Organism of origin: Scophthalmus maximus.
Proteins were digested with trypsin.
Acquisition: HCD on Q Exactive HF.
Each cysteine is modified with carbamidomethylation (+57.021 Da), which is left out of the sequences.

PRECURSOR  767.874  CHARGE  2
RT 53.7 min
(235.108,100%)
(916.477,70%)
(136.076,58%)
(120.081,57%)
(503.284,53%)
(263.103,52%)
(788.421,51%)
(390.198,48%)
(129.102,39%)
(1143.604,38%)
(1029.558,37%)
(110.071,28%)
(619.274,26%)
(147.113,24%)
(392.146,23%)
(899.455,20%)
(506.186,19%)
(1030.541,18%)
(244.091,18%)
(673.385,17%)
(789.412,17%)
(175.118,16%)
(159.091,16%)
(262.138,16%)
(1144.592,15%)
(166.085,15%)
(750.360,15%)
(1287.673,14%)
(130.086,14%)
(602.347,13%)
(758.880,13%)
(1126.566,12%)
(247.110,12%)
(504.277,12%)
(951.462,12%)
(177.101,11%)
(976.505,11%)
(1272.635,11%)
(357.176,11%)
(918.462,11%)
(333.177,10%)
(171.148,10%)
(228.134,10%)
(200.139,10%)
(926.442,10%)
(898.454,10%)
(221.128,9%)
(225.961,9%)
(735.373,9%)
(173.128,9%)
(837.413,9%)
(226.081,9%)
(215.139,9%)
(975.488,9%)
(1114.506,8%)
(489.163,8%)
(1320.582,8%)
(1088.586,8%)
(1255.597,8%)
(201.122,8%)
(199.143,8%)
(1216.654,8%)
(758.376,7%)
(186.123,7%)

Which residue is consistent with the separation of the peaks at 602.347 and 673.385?
Gap of 71.038 observed, consistent with residue mass 71.037 for alanine (A).

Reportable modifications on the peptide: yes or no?
No, none.

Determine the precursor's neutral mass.
(m/z − 1.00728) × 2 = 1533.733 Da.

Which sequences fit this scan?
DFENLQDAVLGADK (confidence 0.99)

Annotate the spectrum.
immonium F 120.08, y1-H2O 129.10, y1-NH3 130.09, y1 147.11, internal NL-CO 200.14, internal EN-H2O 226.08, internal NL 228.13, a2 235.11, internal EN 244.09, y2 262.14, b2 263.10, y3 333.18, internal ENL 357.18, y4 390.20, b3 392.15, b4-NH3 489.16, y5 503.28, b4 506.19, y6 602.35, b5 619.27, y7 673.39, prec-H2O 2+ 758.88, y8 788.42, y9-H2O 898.45, y9-NH3 899.46, y9 916.48, y10 1029.56, y11-NH3 1126.57, y11 1143.60, b12-H2O 1255.60, y12 1272.64

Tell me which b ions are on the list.
b2, b3, b4 and b5.

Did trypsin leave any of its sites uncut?
There are none.

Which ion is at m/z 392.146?
For m/z 392.146, the assignment is b3: the first 3 residues (DFE), charge 1+.

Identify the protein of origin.
peptidylprolyl isomerase (FKBP10, A0A8D3BDH0), residues 451 to 464; number of other genes with the same peptide: 1.